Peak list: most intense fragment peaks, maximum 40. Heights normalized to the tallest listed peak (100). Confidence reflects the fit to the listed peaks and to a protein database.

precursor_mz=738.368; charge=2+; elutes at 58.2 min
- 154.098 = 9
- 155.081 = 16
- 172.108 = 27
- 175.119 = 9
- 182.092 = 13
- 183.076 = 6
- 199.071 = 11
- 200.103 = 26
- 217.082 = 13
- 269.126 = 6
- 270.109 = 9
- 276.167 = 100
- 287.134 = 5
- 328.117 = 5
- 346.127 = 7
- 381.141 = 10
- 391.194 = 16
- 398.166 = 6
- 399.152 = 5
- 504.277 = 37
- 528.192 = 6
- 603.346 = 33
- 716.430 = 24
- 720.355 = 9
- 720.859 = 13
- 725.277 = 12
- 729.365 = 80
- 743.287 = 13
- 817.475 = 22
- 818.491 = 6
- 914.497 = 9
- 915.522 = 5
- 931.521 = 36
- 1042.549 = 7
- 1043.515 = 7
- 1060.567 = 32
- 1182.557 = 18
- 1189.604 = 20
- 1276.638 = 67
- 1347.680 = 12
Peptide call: QASEENTLVLDTR, 99%
Modified residues: none
Chemical formula: C60H102N18O25
Calculated mass: 1474.7264 Da
Matched intensity: 89%
Bond coverage: 12 of 12
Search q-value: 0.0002
Species: Ramazzottius varieornatus
Peaks accounted for:
- 154.098 = 9 "unassigned"
- 155.081 = 16 "unassigned"
- 172.108 = 27 "a2"
- 175.119 = 9 "y1"
- 182.092 = 13 "b2-H2O"
- 183.076 = 6 "b2-NH3"
- 199.071 = 11 "int. SE-H2O"
- 200.103 = 26 "b2"
- 217.082 = 13 "int. SE"
- 269.126 = 6 "b3-H2O"
- 270.109 = 9 "b3-NH3"
- 276.167 = 100 "y2"
- 287.134 = 5 "b3"
- 328.117 = 5 "int. SEE-H2O"
- 346.127 = 7 "int. SEE"
- 381.141 = 10 "unassigned"
- 391.194 = 16 "y3"
- 398.166 = 6 "b4-H2O"
- 399.152 = 5 "b4-NH3"
- 504.277 = 37 "y4"
- 528.192 = 6 "b5-NH3"
- 603.346 = 33 "y5"
- 716.430 = 24 "y6"
- 720.355 = 9 "unassigned"
- 720.859 = 13 "unassigned"
- 725.277 = 12 "unassigned"
- 729.365 = 80 "precursor-H2O 2+"
- 743.287 = 13 "b7-NH3"
- 817.475 = 22 "y7"
- 818.491 = 6 "unassigned"
- 914.497 = 9 "y8-NH3"
- 915.522 = 5 "unassigned"
- 931.521 = 36 "y8"
- 1042.549 = 7 "y9-H2O"
- 1043.515 = 7 "unassigned"
- 1060.567 = 32 "y9"
- 1182.557 = 18 "b11-H2O"
- 1189.604 = 20 "y10"
- 1276.638 = 67 "y11"
- 1347.680 = 12 "y12"

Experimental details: Organisms in this study: Ramazzottius varieornatus and Hypsibius exemplaris. Experimental condition: material: storage cells; treatment: starved 48 h. The protease used was trypsin. Acquisition details: instrument Orbitrap Exploris 480, fragmentation HCD.